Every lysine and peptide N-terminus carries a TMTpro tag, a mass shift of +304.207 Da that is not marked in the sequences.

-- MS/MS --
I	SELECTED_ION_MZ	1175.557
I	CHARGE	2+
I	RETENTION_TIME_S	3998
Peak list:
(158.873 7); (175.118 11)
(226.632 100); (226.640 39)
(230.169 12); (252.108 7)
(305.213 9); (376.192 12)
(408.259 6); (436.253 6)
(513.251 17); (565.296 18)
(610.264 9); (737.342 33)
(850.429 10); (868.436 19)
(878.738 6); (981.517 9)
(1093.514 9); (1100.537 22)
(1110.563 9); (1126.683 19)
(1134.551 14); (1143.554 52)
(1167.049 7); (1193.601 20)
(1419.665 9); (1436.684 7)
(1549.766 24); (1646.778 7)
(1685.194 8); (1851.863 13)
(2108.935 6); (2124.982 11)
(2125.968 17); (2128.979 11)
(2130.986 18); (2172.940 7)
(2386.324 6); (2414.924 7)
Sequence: MEGDLNEM(ox)EIQLNHSNR
Conf.: very high
Lower-ranked matches: nothing close
Mods: oxidation on M8
Chemical formula: C89[13C]7H157N27[15N]2O35S2
Calculated monoisotopic mass: 2349.1014 Da
Share of listed intensity explained: 45%
Backbone bonds with an ion: 11 of 16
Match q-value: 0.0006
Observed mass: 2349.099 Da
Stretches of unproven order: G3-D4, N6-E7, Q11-N13, S15-N16
Peak labels:
| m/z | ion |
|---|---|
| 175.12 | y1 |
| 305.21 | cleaved tag |
| 376.19 | y3 |
| 408.26 | a1 |
| 436.25 | b1 |
| 513.25 | y4 |
| 565.30 | b2 |
| 610.26 | y5-NH3 |
| 737.34 | b4 |
| 850.43 | b5 |
| 868.44 | y7 |
| 981.52 | y8 |
| 1093.51 | b7 |
| 1110.56 | y9 |
| 1143.55 | precursor-CH4SO++ |
| 1167.05 | precursor-NH3++ |
| 1193.60 | y10-CH4SO |
| 1436.68 | y12-CH4SO |
| 1549.77 | y13-CH4SO |

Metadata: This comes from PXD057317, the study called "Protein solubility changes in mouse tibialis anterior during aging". This one is from Mus musculus. The sample: material: tibialis anterior muscle; fraction: 30. Proteins were proteolysed with trypsin. Spectra were recorded on Orbitrap Exploris 480 using HCD fragmentation.